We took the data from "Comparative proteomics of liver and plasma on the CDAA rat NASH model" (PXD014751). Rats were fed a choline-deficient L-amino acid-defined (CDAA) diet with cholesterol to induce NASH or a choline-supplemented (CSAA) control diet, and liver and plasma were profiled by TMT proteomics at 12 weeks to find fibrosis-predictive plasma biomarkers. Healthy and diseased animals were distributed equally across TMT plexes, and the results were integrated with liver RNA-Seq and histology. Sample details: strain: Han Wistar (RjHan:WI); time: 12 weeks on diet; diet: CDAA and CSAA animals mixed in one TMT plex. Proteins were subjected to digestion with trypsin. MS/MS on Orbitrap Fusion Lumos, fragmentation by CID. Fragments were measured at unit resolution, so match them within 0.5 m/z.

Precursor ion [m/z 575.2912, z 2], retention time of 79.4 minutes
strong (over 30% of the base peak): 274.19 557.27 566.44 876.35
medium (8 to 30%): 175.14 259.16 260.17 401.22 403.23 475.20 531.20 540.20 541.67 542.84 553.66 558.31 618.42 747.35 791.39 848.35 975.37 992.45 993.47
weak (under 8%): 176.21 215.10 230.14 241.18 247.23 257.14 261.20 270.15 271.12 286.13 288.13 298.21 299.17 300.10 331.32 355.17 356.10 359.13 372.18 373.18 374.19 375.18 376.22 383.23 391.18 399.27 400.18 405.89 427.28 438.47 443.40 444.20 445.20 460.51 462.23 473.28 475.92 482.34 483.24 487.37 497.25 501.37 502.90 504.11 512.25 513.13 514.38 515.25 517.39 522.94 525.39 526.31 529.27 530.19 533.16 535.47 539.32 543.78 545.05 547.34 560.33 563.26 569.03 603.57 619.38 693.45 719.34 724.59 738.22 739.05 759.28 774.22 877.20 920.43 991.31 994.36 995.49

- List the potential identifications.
  (tmt)-EQMEEVR, probability 0.95

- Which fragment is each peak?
    175.14 y1
  257.14 y2-17
  274.19 y2
  331.32 a1
  359.13 b1
  403.23 y3
  487.37 b2
  515.25 y4-17
  566.44 precursor-18^2
  618.42 b3
  747.35 b4
  791.39 y6
  848.35 a5
  876.35 b5
  877.20 b5+i
  975.37 b6